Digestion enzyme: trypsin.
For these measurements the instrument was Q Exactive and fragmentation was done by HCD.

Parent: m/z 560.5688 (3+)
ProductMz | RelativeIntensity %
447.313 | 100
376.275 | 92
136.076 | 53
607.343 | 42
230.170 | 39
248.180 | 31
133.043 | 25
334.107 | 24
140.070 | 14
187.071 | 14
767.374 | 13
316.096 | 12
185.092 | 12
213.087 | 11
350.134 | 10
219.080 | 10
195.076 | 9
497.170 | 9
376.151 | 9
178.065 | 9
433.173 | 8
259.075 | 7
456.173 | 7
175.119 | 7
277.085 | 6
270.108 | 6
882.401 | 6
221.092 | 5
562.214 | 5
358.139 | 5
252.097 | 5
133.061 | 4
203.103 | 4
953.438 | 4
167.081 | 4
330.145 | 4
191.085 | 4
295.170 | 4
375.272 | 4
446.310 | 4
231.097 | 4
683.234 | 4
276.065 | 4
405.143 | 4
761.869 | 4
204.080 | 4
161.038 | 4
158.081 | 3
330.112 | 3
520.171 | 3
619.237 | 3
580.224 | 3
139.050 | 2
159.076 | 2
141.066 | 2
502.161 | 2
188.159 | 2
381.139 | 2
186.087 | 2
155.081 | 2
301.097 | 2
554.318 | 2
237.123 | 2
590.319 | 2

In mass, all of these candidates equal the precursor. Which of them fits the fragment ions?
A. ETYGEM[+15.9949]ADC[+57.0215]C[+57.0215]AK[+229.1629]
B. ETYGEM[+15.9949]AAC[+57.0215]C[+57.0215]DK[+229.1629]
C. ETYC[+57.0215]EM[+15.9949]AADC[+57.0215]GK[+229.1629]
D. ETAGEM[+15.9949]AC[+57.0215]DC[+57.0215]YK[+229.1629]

A - ETYGEM[+15.9949]ADC[+57.0215]C[+57.0215]AK[+229.1629]. The counts of b and y ions that match are 8 for A, 5 for B, 3 for C and 2 for D.

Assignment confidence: secure
Labelled peaks:
- y2, 447.313
- y1, 376.275
- imm(Y), 136.076
- y3, 607.343
- whole tag, 230.170
- imm(C(cam)), 133.043
- internal GEM[+15.9949], 334.107
- internal GE, 187.071
- y4, 767.374
- internal GEM[+15.9949]-H2O, 316.096
- b2-H2O, 213.087
- internal YGE, 350.134
- internal M[+15.9949]A, 219.080
- internal YGEM[+15.9949], 497.170
- b3-H2O, 376.151
- b4-H2O, 433.173
- internal EM[+15.9949]-H2O, 259.075
- internal EM[+15.9949], 277.085
- y5, 882.401
- internal YG, 221.092
- b5-H2O, 562.214
- a2, 203.103
- y6, 953.438
- internal M[+15.9949]A-CO, 191.085
- b2, 231.097
- internal DC[+57.0215], 276.065
- internal GEM[+15.9949]A, 405.143
- b5, 580.224
- internal GE-CO, 159.076
- y3-NH3, 590.319